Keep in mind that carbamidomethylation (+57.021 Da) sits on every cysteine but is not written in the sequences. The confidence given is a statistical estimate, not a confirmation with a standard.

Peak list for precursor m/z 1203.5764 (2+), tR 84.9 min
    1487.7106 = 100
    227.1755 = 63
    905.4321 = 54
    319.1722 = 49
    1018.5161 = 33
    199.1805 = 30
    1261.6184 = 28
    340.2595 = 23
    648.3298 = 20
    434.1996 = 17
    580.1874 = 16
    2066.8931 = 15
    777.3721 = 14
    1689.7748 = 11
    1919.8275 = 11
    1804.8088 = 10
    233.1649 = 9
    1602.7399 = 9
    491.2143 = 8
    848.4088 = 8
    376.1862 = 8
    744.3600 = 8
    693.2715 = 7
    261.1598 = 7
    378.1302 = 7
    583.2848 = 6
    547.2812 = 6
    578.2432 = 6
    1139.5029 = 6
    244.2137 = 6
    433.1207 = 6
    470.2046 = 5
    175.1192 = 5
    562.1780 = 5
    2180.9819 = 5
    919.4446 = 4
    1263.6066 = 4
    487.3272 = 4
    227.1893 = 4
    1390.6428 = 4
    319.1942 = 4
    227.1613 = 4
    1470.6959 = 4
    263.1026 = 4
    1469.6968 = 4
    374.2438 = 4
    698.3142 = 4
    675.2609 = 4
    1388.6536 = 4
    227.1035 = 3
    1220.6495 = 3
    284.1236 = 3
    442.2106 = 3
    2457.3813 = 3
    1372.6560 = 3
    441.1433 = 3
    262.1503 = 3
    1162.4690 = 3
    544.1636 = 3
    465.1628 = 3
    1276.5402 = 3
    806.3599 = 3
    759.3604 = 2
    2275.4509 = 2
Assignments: y1 +R = 175.1192, y2 +S = 262.1503, y3 +G = 319.1722, y4 +D = 434.1996, y5 +I = 547.2812, y6 +T = 648.3298, y7 +E = 777.3721, y8 +A = 848.4088, y9 +G = 905.4321, y10 +L = 1018.5161, y12 +GW = 1261.6184, y14 +PE = 1487.7106, y14^2+ = 744.3600, y15 +D = 1602.7399, y16 +S = 1689.7748, y17 +D = 1804.8088, y18 +D = 1919.8275, y19 +F = 2066.8931, b2 +II = 227.1755, b3 +I = 340.2595, b4 +F = 487.3272, b8 = 919.4446, y7-H2O = 759.3604, y13-H2O = 1372.6560, y14-H2O = 1469.6968, y14-NH3 = 1470.6959, a2 = 199.1805, internal-PE = 227.1035, internal-IF-CO = 233.1649, internal-IF = 261.1598, internal-FD = 263.1026, internal-PEG = 284.1236, internal-IIF = 374.2438, internal-IFD = 376.1862, internal-FDD = 378.1302, internal-DDSD = 433.1207, internal-FDDS = 465.1628, internal-PEGW = 470.2046, internal-IFDD = 491.2143, internal-PEGWL = 583.2848
Best match: IIIFDDSDPEGWLGAETIDGSR (confident)
PTMs: none; Calculated mass: 2405.1387 Da; Intensity explained: 85%; Bonds covered: 18 of 21; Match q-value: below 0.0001; Protein match: Variant sh3 domain containing protein (EHI_010510, C4LYT8); Location: 305-326; Organism: Entamoeba histolytica; Observed mass: 2405.138 Da

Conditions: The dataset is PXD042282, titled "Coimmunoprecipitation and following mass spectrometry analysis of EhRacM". Sample species: Entamoeba histolytica HM-1:IMSS. Recorded for this sample: strain: HM-1:IMSS; material: trophozoites; genotype: HA-EhRacM overexpression; treatment: DSP crosslinking; medium: BIS medium; extract: anti-HA co-immunoprecipitation eluate. Peptides were produced with trypsin as the protease. The experiment used Orbitrap Fusion Lumos as its mass spectrometer.